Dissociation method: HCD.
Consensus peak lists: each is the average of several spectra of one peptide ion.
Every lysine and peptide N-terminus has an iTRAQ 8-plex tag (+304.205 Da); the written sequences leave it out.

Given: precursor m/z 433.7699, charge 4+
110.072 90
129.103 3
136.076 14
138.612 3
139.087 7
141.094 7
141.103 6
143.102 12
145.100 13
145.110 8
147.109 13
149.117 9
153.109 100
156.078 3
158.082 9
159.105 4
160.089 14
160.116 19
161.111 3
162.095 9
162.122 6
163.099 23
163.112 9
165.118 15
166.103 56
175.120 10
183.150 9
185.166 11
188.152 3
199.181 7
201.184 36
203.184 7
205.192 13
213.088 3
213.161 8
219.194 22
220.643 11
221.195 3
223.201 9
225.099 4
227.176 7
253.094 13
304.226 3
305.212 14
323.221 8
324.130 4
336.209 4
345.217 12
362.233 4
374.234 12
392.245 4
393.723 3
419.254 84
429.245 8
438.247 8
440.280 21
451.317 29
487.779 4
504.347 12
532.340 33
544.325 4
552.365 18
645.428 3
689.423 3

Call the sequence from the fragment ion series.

The precursor ion (m/z 433.7699, charge 4+) has a neutral mass of 1731.050 Da.

y series | from C-terminus | start H2O + H+ (19.018):
y1 451.317: +432.299 = K(+304.21)
y2 552.365: +101.048 = T
y3 689.423: +137.058 = H
From the end of the y ladder to the whole peptide (MH+): 1042.63 = a stretch that the mass alone does not identify

b ladder from the N-terminus, baseline proton = 1.007:
b1 419.254: +418.247 = N with the terminal +304.21
b2 532.340: +113.086 = L/I
b3 645.428: +113.088 = L/I

Given the precursor mass, the b ion at 645.428 and the y ion at 689.423 break bonds that are 398.21 apart: a stretch that the mass alone does not identify

What the steps support is NLL{398.21}HTK; they leave the rest open. Leu and Ile weigh the same, so both are written L.

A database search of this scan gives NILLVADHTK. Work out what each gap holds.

398.21: LVAD, 398.217 by calculation
Whole peptide: calculated 1731.050 Da, measured 1731.050.

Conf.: 0.99
Peak assignments:
110.072,imm(H)
305.212,tag ion
324.130,internal ADH
336.209,y(3)-H2O 2+
345.217,y(3) 2+
393.723,y(4)-H2O 2+
419.254,b(1)
429.245,y(5)-H2O 2+
438.247,y(5) 2+
451.317,y(1)
487.779,y(6) 2+
504.347,a(2)
532.340,b(2)
544.325,y(7) 2+
552.365,y(2)
645.428,b(3)
689.423,y(3)